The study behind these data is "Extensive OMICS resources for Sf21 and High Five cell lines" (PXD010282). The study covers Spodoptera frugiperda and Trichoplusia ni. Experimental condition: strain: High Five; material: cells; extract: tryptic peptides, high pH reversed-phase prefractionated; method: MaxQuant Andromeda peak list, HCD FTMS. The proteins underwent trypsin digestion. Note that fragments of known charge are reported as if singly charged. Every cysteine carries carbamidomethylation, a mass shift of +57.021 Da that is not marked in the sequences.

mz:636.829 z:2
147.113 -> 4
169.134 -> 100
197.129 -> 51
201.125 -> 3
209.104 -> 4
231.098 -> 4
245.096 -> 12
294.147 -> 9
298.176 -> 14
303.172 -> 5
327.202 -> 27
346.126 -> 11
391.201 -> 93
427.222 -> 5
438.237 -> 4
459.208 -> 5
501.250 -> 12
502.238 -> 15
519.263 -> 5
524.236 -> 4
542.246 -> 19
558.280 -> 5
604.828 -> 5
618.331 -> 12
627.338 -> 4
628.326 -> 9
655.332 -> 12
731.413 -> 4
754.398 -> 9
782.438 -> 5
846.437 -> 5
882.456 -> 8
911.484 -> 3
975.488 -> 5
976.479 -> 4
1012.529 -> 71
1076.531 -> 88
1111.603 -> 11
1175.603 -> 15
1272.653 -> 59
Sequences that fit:
* PVTEDIVQPM(ox)K [confident]
Monoisotopic mass: 1271.6431 Da | Protein match: Cystathionine beta-synthase (LOC113504890, A0A7E5WSQ6)
Marked peaks: y1+ at 147.113 | a2+ at 169.134 | b2+ at 197.129 | int(VT) at 201.125 | int(TE) at 231.098 | int(PM(ox)) at 245.096 | y2+ at 294.147 | b3+ at 298.176 | y3-CH4SO+ at 327.202 | int(TED) at 346.126 | y3+ at 391.201 | b4+ at 427.222 | int(TEDI) at 459.208 | y4-H2O+ at 501.250 | y4-NH3+ at 502.238 | y4+ at 519.263 | b5-H2O+ at 524.236 | b5+ at 542.246 | precursor-CH4SO++ at 604.828 | y5+ at 618.331 | a6+ at 627.338 | b6+ at 655.332 | y6+ at 731.413 | b7+ at 754.398 | y7-CH4SO+ at 782.438 | y7+ at 846.437 | b8+ at 882.456 | y8-CH4SO+ at 911.484 | y8+ at 975.488 | y9-CH4SO+ at 1012.529 | y9+ at 1076.531 | y10-CH4SO+ at 1111.603 | y10+ at 1175.603 | precursor+ at 1272.653